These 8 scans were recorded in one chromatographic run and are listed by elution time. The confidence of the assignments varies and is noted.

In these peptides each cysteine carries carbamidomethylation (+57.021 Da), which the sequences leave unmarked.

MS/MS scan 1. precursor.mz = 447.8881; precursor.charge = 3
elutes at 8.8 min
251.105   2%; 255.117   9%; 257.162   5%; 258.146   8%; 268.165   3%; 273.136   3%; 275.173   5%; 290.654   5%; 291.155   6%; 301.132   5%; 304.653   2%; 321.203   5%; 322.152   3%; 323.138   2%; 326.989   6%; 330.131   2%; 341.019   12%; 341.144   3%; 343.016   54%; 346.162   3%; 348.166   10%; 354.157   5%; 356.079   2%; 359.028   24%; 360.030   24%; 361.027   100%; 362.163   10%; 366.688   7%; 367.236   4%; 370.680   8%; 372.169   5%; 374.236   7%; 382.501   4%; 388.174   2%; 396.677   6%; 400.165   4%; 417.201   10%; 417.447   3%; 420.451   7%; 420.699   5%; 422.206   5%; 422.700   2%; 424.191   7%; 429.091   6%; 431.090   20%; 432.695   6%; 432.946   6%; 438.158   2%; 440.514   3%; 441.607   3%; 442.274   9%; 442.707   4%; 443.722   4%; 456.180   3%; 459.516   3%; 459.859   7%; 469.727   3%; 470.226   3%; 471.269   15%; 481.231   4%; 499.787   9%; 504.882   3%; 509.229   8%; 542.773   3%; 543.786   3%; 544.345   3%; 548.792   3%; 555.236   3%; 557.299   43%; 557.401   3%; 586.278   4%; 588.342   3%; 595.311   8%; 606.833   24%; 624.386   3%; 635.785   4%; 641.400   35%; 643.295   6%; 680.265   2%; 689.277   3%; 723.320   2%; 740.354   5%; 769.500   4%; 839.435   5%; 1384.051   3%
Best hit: AHHPEAPMPGAAR
Confidence: 0.30
Alternative assignments: -
Fragment matches: 471.27 = y5+, 346.16 = b3+, 643.30 = b6+, 322.15 = b6++, 740.35 = b7+, 370.68 = b7++

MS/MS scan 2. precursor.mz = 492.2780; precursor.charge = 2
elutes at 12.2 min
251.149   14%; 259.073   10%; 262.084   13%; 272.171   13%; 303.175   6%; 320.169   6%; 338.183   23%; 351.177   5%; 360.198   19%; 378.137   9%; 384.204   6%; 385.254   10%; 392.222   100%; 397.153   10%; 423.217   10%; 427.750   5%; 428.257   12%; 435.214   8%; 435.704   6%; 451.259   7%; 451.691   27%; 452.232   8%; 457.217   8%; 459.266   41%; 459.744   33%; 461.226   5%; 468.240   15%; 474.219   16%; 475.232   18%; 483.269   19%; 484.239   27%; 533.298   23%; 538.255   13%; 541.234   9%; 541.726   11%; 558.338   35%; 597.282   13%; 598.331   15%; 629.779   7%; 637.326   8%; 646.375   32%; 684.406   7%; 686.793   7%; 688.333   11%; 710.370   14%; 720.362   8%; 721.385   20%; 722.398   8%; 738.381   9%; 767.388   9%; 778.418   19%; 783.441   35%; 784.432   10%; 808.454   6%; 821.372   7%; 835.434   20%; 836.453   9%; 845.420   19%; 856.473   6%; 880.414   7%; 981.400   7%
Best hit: TVHLASEVK
Confidence: 0.55
Alternative assignments: -
Fragment matches: 533.30 = y5+, 646.38 = y6+, 783.44 = y7+, 392.22 = y7++, 338.18 = b3+, 451.26 = b4+, 738.38 = b7+, 320.17 = b3-H2O+, 720.36 = b7-H2O+, 483.27 = parent-H2O++

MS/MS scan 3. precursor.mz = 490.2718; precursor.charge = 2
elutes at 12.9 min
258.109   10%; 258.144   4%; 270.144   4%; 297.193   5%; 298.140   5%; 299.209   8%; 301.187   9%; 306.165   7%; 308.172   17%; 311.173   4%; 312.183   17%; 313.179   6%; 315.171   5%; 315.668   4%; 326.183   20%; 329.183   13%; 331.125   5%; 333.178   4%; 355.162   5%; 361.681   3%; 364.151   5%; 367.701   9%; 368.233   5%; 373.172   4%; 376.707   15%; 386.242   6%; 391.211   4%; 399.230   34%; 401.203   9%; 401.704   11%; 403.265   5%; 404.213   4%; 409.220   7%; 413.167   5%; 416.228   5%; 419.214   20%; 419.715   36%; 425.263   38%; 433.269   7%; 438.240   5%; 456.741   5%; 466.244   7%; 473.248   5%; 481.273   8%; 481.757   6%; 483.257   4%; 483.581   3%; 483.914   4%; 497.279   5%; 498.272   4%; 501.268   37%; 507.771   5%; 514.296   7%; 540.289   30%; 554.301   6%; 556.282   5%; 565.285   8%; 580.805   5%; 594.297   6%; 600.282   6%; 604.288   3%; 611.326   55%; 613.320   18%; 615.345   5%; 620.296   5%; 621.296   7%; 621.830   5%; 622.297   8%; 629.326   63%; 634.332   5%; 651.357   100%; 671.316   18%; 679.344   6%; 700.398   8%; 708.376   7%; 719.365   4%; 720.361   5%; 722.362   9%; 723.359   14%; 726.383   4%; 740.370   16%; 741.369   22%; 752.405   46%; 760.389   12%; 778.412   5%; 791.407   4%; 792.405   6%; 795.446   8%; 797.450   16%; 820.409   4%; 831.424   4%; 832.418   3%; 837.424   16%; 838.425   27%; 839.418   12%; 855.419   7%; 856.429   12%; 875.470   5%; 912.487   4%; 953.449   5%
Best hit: NLTPEHLR
Confidence: 0.45
Alternative assignments: -
Fragment matches: 425.26 = y3+, 554.30 = y4+, 651.36 = y5+, 326.18 = y5++, 752.41 = y6+, 376.71 = y6++, 329.18 = b3+, 634.33 = y5-NH3+, 367.70 = y6-H2O++, 311.17 = b3-H2O+, 301.19 = a3+, 481.76 = parent-NH3++
Probably mixed in: KGLSQDPEADLHR (3+, m/z 489.25): 299.21 = b3+, 386.24 = b4+, 514.30 = b5+, 540.29 = y4+, 611.33 = y5+, 629.33 = b6+, 726.38 = b7+, 740.37 = y6+, 837.42 = y7+, 855.42 = b8+

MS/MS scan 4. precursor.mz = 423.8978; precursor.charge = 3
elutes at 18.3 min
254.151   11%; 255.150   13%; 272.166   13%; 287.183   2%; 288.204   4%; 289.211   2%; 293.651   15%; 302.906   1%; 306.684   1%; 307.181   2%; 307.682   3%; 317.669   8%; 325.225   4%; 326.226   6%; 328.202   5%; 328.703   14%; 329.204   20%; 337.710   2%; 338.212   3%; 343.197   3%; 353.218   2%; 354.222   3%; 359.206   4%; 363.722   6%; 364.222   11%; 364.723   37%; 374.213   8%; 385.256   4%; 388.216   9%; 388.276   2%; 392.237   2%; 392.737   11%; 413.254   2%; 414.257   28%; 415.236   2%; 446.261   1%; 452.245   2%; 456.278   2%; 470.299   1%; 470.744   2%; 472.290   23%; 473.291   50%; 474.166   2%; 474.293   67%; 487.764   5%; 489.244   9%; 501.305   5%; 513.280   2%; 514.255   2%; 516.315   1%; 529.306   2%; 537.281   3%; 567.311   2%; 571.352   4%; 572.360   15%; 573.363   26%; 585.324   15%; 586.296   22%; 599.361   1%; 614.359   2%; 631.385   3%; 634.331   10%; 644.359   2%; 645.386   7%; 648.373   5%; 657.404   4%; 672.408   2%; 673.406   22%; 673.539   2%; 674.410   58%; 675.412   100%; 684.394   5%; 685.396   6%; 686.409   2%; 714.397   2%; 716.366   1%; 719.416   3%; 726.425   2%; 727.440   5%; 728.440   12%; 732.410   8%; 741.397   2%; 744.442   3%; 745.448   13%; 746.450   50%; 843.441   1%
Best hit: KDLIDVPDQAR
Confidence: 0.50
Alternative assignments: -
Fragment matches: 374.21 = y3+, 489.24 = y4+, 586.30 = y5+, 293.65 = y5++, 470.30 = b4+, 585.32 = b5+, 684.39 = b6+, 567.31 = b5-H2O+

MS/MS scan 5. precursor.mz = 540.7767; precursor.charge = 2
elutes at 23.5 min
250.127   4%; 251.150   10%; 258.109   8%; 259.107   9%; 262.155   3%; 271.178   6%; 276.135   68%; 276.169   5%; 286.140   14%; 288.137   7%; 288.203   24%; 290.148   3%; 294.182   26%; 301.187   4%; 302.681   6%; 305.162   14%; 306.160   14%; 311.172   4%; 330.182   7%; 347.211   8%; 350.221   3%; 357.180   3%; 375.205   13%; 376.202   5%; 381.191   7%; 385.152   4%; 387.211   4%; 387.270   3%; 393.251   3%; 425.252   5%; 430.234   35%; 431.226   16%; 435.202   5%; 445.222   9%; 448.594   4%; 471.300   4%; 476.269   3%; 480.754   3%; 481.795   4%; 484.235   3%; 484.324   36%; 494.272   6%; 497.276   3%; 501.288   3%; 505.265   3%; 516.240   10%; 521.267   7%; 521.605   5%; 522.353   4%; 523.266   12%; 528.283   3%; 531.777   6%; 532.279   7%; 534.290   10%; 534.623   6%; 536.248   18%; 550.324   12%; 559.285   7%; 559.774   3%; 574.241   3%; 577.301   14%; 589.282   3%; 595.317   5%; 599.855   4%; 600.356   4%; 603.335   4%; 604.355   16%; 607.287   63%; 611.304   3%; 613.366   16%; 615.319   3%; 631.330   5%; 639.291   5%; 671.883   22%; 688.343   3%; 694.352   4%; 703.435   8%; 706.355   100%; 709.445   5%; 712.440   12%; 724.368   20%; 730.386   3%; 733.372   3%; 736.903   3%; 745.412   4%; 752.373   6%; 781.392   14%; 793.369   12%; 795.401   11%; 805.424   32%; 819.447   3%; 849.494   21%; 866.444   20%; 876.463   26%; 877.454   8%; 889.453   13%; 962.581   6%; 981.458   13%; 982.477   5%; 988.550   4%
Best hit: GFAVVATEMR
Confidence: 0.95
Alternative assignments: -
Intensity explained: 34% | Bond coverage: 7 of 9 | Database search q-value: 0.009
Fragment matches: 306.16 = y2+, 435.20 = y3+, 536.25 = y4+, 607.29 = y5+, 706.36 = y6+, 805.42 = y7+, 876.46 = y8+, 276.14 = b3+, 375.21 = b4+, 589.28 = y5-H2O+, 688.34 = y6-H2O+, 531.78 = parent-H2O++, 532.28 = parent-H2O++ iso1
Probably mixed in: VDAAFFPEGK (2+, m/z 540.77): 286.14 = b3+, 357.18 = b4+, 577.30 = y5+, 724.37 = y6+, 795.40 = y7+, 866.44 = y8+

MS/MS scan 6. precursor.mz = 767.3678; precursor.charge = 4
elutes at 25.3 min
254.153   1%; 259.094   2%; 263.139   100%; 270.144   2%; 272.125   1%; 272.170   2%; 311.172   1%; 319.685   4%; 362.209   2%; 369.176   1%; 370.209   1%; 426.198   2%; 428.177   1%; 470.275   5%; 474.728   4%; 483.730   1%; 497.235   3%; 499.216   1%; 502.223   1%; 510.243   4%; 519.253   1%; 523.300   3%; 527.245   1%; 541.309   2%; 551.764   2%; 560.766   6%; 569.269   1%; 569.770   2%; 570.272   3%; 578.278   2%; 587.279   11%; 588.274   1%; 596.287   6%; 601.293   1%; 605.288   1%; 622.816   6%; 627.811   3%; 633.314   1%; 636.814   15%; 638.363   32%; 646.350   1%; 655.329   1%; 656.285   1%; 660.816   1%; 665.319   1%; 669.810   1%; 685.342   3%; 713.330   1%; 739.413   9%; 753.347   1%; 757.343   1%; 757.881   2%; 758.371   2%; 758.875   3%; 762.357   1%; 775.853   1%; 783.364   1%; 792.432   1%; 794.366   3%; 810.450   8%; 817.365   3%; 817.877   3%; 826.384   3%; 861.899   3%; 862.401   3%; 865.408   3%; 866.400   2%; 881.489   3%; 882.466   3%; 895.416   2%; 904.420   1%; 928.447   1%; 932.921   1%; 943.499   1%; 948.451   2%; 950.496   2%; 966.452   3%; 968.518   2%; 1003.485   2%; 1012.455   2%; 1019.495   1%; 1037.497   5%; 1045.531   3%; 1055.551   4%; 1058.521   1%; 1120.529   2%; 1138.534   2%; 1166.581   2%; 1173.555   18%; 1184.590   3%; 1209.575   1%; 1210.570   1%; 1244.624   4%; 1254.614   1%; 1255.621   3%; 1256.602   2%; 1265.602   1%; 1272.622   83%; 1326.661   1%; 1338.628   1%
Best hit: no reliable match

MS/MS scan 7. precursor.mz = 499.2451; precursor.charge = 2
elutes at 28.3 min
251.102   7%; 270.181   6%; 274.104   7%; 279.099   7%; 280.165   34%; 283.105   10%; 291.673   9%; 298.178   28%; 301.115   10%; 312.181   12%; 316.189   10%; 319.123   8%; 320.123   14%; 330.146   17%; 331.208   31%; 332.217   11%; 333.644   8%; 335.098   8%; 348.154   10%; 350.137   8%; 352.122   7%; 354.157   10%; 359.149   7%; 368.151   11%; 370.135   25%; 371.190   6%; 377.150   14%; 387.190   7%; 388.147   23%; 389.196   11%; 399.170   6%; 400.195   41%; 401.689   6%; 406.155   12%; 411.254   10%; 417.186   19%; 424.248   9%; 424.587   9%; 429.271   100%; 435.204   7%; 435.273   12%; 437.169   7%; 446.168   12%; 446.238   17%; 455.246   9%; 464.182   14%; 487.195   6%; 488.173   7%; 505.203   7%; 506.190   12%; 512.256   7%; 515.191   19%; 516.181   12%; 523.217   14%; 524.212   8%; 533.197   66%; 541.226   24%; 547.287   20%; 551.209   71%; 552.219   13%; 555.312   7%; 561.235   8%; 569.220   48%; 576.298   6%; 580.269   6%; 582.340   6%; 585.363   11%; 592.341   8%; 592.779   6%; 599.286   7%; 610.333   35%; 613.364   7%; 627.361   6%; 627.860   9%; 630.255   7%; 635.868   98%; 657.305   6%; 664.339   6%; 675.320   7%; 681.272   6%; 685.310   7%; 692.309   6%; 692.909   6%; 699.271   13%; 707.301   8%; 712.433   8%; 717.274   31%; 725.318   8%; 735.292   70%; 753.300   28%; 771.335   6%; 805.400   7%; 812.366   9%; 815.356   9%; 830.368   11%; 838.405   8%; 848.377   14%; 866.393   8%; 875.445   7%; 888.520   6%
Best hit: no confident match

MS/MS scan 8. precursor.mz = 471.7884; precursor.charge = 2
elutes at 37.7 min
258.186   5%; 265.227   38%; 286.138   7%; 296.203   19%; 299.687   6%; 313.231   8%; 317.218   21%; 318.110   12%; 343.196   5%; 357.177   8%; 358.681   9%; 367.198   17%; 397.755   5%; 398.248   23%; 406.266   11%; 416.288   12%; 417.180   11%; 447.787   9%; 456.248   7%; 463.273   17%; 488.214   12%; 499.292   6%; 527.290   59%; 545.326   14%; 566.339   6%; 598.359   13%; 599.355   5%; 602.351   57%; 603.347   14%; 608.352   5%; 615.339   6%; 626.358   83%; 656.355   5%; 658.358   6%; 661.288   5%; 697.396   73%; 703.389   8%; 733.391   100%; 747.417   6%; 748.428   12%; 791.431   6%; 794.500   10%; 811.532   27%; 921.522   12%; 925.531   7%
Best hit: no confident match

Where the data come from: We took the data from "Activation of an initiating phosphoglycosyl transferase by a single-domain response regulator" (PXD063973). The material is from Myxococcus xanthus DK 1622. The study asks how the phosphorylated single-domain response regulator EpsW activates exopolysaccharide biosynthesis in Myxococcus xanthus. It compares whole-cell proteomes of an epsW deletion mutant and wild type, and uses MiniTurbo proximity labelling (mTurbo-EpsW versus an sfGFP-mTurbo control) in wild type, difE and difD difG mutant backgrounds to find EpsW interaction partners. Cells grown exponentially in 1% CTT broth; whole-cell SLS lysis, trypsin digest and DIA, or biotin labelling, streptavidin pull-down and on-bead digest with DDA; nanoLC C18, Orbitrap Exploris 480, HCD. Sample conditions: strain: DK1622 background; material: cells. Protein cleavage by trypsin. Fragment spectra were generated by HCD and measured on Orbitrap Exploris 480.